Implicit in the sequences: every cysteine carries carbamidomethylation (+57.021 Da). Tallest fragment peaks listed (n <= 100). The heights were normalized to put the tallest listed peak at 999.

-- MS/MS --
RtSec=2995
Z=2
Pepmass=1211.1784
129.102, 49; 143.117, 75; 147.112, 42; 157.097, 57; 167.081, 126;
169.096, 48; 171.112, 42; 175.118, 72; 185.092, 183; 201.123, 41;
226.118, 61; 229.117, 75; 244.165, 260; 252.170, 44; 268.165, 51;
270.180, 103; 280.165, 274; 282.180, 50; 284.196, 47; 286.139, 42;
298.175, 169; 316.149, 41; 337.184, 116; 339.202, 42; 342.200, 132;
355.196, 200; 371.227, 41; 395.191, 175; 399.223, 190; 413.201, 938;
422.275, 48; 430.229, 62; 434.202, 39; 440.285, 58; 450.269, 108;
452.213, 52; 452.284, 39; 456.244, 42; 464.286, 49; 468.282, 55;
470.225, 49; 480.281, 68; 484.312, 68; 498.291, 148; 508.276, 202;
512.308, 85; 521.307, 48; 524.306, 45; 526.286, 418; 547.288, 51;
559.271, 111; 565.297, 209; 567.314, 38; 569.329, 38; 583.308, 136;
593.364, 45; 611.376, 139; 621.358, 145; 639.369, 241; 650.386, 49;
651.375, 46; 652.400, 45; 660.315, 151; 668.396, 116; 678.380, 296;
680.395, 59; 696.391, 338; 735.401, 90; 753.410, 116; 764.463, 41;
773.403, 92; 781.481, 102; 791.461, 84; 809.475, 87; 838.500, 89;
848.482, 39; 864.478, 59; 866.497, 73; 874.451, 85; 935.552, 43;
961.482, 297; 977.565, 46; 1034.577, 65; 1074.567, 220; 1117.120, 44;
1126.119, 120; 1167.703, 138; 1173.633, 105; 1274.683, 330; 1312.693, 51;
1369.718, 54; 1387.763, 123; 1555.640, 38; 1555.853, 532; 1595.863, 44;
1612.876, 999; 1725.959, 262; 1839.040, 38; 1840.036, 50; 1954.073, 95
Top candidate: GIPSIDLLGPAITVISTLTGEEPK (confidence 98%)
Chemical formula: C109H185N25O36
Precursor error: +0.3 ppm
Share of listed intensity explained: 77%
Backbone bonds with an ion: 19 of 23
Measured neutral mass: 2420.342 Da
Residues whose order the peaks leave open: G1-I2, P10-A11, G20-E22
Peak assignments:
ion	m/z
y1-H2O	129.102
a2	143.117
y1	147.112
PS-CO internal	157.097
PS-H2O internal	167.081
PA internal	169.096
b2	171.112
PS internal	185.092
SI internal	201.123
GPA internal	226.118
ID internal	229.117
y2	244.165
b3	268.165
IPS-H2O internal	280.165
PAI internal	282.180
LLG internal	284.196
IPS internal	298.175
SID internal	316.149
b4-H2O	337.184
LGPA internal	339.202
IDL internal	342.200
b4	355.196
DLLG internal	399.223
PSID internal	413.201
a5	440.285
b5-H2O	450.269
b5	468.282
PSIDL internal	526.286
y5	559.271
b6-H2O	565.297
b6	583.308
PSIDLL internal	639.369
y6	660.315
a7	668.396
b7-H2O	678.380
b7	696.391
y7	773.403
a8	781.481
b8-H2O	791.461
b8	809.475
a9	838.500
b9-H2O	848.482
b9	866.497
y8	874.451
y9	961.482
b11	1034.577
y10	1074.567
y22-H2O²⁺	1117.120
y22²⁺	1126.119
y11	1173.633
y12	1274.683
y13	1387.763
y15	1555.853
y16	1612.876
y17	1725.959
y18	1839.040
y18 13C	1840.036
y19	1954.073

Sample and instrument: Conditions of this sample: organism: Homo sapiens; material: ancient dental calculus; protein fraction: insoluble (GuHCl). The proteins were cleaved with trypsin.